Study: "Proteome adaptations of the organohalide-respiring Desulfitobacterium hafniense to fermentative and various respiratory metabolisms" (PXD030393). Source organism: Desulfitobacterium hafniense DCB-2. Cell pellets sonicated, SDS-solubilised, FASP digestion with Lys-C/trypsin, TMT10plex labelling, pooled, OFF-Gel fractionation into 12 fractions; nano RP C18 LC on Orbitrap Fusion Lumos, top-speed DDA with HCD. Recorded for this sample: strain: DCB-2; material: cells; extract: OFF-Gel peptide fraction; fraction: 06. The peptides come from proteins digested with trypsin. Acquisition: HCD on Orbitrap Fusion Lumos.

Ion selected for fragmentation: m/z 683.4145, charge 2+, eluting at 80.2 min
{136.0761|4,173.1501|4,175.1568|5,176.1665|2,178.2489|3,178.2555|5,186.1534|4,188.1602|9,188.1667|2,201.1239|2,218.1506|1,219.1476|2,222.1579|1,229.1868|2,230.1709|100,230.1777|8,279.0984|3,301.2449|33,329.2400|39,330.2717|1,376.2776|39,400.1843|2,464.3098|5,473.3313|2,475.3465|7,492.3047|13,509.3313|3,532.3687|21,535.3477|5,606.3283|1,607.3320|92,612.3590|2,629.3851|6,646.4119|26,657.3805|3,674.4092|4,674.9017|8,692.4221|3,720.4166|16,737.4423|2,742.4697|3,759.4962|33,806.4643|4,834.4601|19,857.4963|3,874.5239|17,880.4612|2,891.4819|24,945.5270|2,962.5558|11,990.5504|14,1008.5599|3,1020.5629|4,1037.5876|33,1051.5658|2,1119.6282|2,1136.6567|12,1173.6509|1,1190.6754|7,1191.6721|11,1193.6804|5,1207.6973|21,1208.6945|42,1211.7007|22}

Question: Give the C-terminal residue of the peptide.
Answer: K, lysine.

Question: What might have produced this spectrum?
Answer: [TMT6plex]-VYDINGVK[TMT6plex] (confidence 99%)

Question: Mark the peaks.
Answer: 136.0761: imm(Y) | 230.1709: cleaved tag | 279.0984: int. YD | 301.2449: a1 | 329.2400: b1 | 376.2776: y1 | 400.1843: int. DING | 464.3098: a2 | 475.3465: y2 | 492.3047: b2 | 532.3687: y3 | 607.3320: b3 | 629.3851: y4-NH3 | 646.4119: y4 | 674.4092: p-H2O(2+) | 674.9017: p-NH3(2+) | 692.4221: a4 | 720.4166: b4 | 742.4697: y5-NH3 | 759.4962: y5 | 806.4643: a5 | 834.4601: b5 | 857.4963: y6-NH3 | 874.5239: y6 | 891.4819: b6 | 962.5558: a7 | 990.5504: b7 | 1020.5629: y7-NH3 | 1037.5876: y7

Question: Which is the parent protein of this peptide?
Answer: [methyl-Co(III) glycine betaine-specific corrinoid protein]--tetrahydrofolate methyltransferase (mtgA, Q24SP6), residues 10 to 17.